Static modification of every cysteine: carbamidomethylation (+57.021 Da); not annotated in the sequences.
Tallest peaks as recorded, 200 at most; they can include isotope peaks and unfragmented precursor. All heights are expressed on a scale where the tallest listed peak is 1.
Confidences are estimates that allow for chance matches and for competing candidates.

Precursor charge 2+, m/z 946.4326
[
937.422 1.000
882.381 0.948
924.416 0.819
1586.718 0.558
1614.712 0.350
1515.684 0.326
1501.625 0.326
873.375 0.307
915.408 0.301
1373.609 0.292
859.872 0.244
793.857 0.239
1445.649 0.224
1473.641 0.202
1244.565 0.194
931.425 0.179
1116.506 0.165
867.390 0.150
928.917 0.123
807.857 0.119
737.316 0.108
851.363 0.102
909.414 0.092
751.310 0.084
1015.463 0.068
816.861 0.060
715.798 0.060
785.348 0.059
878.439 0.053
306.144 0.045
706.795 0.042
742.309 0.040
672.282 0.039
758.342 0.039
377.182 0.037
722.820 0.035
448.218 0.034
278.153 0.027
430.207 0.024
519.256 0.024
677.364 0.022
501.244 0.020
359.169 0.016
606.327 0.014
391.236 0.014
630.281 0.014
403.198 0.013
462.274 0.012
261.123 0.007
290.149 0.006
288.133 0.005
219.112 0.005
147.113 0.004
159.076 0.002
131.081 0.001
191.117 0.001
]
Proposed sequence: unidentified

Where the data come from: Derived from Solanum tuberosum. The study examines how the potato immune regulator StBPA1 controls pattern-recognition receptor signalling and resistance to bacterial wilt and late blight. This run is an in vitro kinase assay in which recombinant GST-StBPA was incubated with the MBP-StBAK1 kinase domain, and phosphorylation sites on StBPA were mapped by LC-MS/MS. Sample conditions: material: recombinant protein (GST-StBPA) in vitro kinase reaction; treatment: MBP-StBAK1 kinase domain. Proteolytic enzyme: trypsin. Recorded on Q Exactive.